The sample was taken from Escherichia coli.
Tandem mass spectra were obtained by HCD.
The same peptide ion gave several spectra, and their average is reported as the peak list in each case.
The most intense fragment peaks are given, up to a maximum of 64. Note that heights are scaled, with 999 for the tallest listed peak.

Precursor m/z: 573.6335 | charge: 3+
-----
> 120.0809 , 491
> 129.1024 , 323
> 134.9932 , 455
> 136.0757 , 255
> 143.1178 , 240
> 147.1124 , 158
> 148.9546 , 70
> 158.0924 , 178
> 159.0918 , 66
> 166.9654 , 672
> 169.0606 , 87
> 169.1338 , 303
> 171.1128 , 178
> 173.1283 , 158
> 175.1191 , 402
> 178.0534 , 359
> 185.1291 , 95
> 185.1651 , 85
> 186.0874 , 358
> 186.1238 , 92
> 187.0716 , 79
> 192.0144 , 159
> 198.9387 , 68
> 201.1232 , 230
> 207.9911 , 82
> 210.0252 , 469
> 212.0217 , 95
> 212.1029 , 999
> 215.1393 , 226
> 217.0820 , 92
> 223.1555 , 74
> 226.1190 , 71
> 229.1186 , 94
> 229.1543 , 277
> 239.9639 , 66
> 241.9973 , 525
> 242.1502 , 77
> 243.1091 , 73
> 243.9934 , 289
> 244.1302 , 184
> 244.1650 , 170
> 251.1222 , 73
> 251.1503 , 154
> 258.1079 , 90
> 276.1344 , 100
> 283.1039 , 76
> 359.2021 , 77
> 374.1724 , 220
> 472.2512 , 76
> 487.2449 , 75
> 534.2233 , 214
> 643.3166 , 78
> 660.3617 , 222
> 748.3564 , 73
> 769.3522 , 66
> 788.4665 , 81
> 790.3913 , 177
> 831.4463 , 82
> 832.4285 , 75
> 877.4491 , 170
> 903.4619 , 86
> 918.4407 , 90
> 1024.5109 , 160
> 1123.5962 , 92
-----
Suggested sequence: GQN[Deamidated]VPVVFFNKEPSR
Probability: 99%
PTMs: deamidation on N3
Calculated monoisotopic mass: 1717.8788 Da
Intensity explained: 20%
Bonds covered: 8 of 14
Source protein: D-galactose/methyl-galactoside binding periplasmic protein MglB (mglB, P0AEE5)
Stretches of unproven order: N3-V4, P5-V6, F9-E12, P13-S14
Annotation:
m/z 120.08: immonium F
m/z 158.09: a2+
m/z 169.06: b2-NH3+
m/z 175.12: y1+
m/z 186.09: b2+
m/z 283.10: b3-H2O+
m/z 359.20: y3+
m/z 660.36: y11++
m/z 831.45: y14++
m/z 877.45: y7+
m/z 1024.51: y8+
m/z 1123.60: y9+